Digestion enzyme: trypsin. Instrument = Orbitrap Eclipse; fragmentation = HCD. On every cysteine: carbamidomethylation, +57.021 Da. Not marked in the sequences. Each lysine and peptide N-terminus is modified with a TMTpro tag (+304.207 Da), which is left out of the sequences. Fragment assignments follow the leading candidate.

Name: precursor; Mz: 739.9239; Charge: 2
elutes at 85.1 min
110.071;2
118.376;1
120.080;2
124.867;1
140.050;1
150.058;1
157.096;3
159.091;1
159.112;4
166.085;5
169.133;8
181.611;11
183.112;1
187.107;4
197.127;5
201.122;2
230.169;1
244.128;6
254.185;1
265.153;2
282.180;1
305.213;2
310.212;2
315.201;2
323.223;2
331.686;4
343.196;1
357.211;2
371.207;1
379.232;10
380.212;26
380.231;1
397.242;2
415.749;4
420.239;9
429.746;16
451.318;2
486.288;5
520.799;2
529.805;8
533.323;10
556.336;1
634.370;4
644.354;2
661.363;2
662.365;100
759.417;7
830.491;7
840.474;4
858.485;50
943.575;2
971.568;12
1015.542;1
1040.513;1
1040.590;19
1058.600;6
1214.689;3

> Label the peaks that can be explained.
120.080 imm(F); 157.096 int. VG; 159.112 int. SV-CO; 166.085 y1; 169.133 int. PV-CO; 183.112 int. LS-H2O; 187.107 int. SV; 197.127 int. PV; 201.122 int. LS; 244.128 int. SVG; 265.153 y2; 305.213 whole tag; 310.212 int. PVL; 343.196 int. SVGV; 357.211 int. LSVG; 397.242 int. PVLS; 420.239 b1; 533.323 b2; 634.370 a3; 644.354 b3-H2O; 662.365 b3; 759.417 b4; 830.491 a5; 840.474 b5-H2O; 858.485 b5; 943.575 a6; 971.568 b6; 1040.590 b7-H2O; 1058.600 b7; 1214.689 b9

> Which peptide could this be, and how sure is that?
1) DLEPVLSVGVF [0.99]

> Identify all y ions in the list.
y1 and y2.

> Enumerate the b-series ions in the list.
b1, b2, b3, b4, b5, b6, b7 and b9.